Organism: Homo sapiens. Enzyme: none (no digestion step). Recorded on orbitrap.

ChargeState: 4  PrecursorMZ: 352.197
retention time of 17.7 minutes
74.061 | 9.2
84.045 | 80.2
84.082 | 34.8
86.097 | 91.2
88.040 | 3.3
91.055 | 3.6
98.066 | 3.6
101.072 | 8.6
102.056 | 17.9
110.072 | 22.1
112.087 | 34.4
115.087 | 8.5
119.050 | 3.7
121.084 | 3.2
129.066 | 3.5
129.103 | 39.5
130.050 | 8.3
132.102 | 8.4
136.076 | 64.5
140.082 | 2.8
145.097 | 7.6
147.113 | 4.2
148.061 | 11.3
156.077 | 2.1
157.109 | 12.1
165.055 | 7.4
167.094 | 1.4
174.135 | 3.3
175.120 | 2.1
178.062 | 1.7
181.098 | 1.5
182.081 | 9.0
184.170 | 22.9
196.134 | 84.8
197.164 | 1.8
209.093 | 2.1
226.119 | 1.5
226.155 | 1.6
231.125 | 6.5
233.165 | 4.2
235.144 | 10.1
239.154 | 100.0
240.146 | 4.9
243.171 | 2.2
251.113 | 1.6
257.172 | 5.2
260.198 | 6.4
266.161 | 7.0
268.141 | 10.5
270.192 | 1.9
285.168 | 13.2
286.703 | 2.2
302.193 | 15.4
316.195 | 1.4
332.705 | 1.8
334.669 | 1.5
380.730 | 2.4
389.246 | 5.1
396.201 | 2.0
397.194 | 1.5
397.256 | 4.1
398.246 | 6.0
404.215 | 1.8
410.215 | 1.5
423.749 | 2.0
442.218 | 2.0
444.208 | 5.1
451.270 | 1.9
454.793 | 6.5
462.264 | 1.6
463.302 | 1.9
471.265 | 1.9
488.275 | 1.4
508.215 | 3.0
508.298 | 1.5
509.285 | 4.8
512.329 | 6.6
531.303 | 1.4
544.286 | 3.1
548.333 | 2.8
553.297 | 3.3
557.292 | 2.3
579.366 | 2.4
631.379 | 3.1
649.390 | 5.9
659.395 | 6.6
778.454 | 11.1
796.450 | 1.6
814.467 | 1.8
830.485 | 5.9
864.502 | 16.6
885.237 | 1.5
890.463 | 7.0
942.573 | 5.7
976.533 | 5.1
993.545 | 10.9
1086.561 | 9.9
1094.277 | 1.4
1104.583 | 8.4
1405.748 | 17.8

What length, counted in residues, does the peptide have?
10 residues.

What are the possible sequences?
RQQEERKRLY (very high)

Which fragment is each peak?
84.045: immonium E-H2O, 84.082: immonium K-NH3, 86.097: immonium L/I, 101.072: immonium Q, 102.056: immonium E, 112.087: immonium R-NH3, 136.076: immonium Y, 182.081: y1, 257.172: a2, 268.141: b2-NH3, 285.168: b2, 396.201: b3-NH3, 423.749: y6-H2O^2, 451.270: y3, 488.275: y7-H2O^2, 579.366: y4, 864.502: y6, 976.533: y7-NH3, 993.545: y7, 1104.583: y8-NH3

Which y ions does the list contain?
y1, y3, y4, y6 and y7.

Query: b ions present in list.
b2.